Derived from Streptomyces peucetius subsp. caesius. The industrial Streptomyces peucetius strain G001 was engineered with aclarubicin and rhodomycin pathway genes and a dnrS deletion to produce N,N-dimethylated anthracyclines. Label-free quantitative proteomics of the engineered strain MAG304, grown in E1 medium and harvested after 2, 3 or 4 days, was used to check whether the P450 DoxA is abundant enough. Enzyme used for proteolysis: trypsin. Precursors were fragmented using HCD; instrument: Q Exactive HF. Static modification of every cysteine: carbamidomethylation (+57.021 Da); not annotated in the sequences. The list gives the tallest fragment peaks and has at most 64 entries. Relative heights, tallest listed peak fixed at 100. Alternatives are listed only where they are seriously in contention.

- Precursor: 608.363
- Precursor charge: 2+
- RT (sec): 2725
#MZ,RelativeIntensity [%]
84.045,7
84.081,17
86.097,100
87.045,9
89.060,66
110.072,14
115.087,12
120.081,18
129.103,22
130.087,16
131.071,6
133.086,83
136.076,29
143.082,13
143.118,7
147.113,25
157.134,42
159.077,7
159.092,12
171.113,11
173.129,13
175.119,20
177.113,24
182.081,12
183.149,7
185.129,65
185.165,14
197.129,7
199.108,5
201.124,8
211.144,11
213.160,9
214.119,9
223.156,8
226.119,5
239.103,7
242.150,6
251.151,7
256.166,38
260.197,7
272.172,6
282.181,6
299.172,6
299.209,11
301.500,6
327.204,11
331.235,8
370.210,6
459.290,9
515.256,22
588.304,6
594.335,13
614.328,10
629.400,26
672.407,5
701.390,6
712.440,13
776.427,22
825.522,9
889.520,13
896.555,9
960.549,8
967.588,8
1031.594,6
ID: LAAALM(+15.99)GIQAIK [firm, 99%]
Modified residues: oxidation on M6 | Intensity explained: 49% | Bond coverage: 9 of 11 | Order not shown by the fragments: L1-A2, G7-I8
Peak assignments: 147.113 [y1]; 260.197 [y2]; 331.235 [y3]; 459.290 [y4]; 629.400 [y6]; 776.427 [y7]; 889.520 [y8]; 960.549 [y9]; 1031.594 [y10]; 185.129 [b2]; 256.166 [b3]; 327.204 [b4]; 129.103 [y1-H2O]; 130.087 [y1-NH3]; 712.440 [y7-CH4SO]; 825.522 [y8-CH4SO]; 896.555 [y9-CH4SO]; 967.588 [y10-CH4SO]; 157.134 [a2]; 299.209 [a4]; 214.119 [int(AAA)]; 299.172 [int(GIQ)]; 370.210 [int(GIQA)]; 84.045 [imm(Q-NH3)]; 84.081 [imm(K-NH3)]; 86.097 [imm(L/I)]